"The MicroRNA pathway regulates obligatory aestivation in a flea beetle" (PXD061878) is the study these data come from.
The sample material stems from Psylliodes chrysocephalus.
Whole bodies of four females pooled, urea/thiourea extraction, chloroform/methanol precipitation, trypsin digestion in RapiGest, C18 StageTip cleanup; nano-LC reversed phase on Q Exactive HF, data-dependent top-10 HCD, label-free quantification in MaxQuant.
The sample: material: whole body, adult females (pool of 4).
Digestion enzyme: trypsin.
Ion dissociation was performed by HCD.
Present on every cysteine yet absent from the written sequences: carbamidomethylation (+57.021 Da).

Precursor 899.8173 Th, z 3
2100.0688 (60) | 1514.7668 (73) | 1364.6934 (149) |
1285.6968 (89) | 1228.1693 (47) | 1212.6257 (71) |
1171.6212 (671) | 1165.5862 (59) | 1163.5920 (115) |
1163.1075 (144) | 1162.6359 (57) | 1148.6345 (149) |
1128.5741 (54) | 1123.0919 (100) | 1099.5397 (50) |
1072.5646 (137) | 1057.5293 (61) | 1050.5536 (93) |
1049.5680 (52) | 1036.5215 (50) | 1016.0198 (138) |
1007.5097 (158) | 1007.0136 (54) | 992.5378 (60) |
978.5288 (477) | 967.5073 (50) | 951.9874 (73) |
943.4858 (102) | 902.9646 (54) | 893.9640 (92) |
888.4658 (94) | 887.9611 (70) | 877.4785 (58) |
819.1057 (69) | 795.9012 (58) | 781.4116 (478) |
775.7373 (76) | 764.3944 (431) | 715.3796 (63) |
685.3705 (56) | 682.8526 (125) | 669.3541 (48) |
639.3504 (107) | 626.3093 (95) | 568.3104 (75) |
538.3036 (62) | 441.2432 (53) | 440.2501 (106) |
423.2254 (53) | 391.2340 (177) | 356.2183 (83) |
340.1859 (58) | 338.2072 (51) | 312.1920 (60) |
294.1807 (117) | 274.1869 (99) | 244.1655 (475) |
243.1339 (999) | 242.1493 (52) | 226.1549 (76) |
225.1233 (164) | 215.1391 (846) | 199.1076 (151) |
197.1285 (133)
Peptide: EIIPTIQQFLNDHGLPEITFFPK
Confidence in the match: 0.99
Theoretical neutral mass: 2696.4214 Da
Precursor error: +3.2 ppm
Matched intensity: 74%
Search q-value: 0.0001
Protein match: CHK kinase-like domain-containing protein (PSYICH_LOCUS6774, A0A9P0GAV4)
Observed mass: 2696.430 Da
Order not fixed by the main ion series: E1-I2, F9-L10, N11-D12, G14-L15, E17-I18, P22-K23
Labelled peaks: 243.1339 is b2, 215.1391 is a2, 1171.6212 is y20++, 781.4116 is y20+++, 978.5288 is y8, 244.1655 is y2, 391.2340 is y3, 225.1233 is b2-H2O, 1007.5097 is y17-NH3++, 199.1076 is internal PT, 1148.6345 is y10, 1163.1075 is y20-NH3++, 1016.0198 is y17++, 1072.5646 is y18++, 294.1807 is internal IPT-H2O, 639.3504 is y5, 440.2501 is internal PTIQ, 943.4858 is y16-NH3++, 1123.0919 is y19++, 888.4658 is y15++ M+1, 1285.6968 is y11, 356.2183 is b3, 226.1549 is y2-H2O, 568.3104 is internal PTIQQ, 1514.7668 is y13, 951.9874 is y16++, 887.9611 is y15++, 819.1057 is y21+++, 715.3796 is internal PTIQQF, 538.3036 is y4, 312.1920 is internal IPT, 340.1859 is internal LPE, 1007.0136 is y17-H2O++, 441.2432 is y7++, 242.1493 is internal IQ, 338.2072 is b3-H2O